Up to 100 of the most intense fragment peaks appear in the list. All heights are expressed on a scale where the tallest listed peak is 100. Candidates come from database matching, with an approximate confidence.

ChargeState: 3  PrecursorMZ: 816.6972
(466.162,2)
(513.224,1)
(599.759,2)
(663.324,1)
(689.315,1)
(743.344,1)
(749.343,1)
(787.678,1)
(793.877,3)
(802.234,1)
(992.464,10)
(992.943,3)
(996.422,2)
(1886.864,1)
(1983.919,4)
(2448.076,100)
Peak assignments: 793.877 y13++, 1886.864 y16+ +GQD, 1983.919 y17+ +P, 992.464 y17++, 749.343 y19+++ +FD, 2448.076 prec+
ID: SDFDPGQDTYQHPPK(hib)DSSGQR
Est. probability: 35%

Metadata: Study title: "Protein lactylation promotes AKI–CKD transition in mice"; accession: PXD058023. Sample species: Mus musculus. Conditions of this sample: material: kidney. Proteolytic enzyme: trypsin. Spectra from timsTOF Pro. The software merged each recognised isotope cluster into one peak at charge 1.